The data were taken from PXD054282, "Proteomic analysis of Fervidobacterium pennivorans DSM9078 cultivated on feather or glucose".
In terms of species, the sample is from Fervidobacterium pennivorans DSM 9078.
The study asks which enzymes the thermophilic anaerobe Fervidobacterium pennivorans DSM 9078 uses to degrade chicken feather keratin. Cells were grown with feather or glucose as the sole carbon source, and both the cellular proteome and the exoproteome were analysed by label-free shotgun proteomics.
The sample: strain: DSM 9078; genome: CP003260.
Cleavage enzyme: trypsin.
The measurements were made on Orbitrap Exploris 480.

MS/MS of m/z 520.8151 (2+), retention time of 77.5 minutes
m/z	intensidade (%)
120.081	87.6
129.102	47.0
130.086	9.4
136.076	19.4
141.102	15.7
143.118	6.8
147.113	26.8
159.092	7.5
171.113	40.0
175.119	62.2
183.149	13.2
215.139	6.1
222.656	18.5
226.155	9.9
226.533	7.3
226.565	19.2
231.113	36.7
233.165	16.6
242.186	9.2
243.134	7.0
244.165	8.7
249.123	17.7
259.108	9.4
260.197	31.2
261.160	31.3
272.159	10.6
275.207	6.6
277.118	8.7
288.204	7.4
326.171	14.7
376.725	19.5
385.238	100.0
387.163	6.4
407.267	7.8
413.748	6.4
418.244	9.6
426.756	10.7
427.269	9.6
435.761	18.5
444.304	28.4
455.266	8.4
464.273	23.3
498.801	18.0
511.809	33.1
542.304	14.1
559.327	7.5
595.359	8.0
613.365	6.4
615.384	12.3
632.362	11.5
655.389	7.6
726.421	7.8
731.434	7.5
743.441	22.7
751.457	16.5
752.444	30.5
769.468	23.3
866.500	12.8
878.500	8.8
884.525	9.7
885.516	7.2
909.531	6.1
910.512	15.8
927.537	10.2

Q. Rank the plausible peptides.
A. {"IGTPIDLRR": "99%"}

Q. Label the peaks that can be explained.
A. 143.118 (a2); 171.113 (b2); 175.119 (y1); 244.165 (a3); 272.159 (b3); 326.171 (internal PID); 376.725 (y6-NH3 2+); 385.238 (y6 2+); 426.756 (y7-H2O 2+); 435.761 (y7 2+); 444.304 (y3); 455.266 (y8-H2O 2+); 464.273 (y8 2+); 511.809 (parent-H2O 2+); 542.304 (y4-NH3); 559.327 (y4); 595.359 (internal PIDLR); 655.389 (y5-NH3); 751.457 (y6-H2O); 752.444 (y6-NH3); 769.468 (y6); 909.531 (y8-H2O); 910.512 (y8-NH3); 927.537 (y8)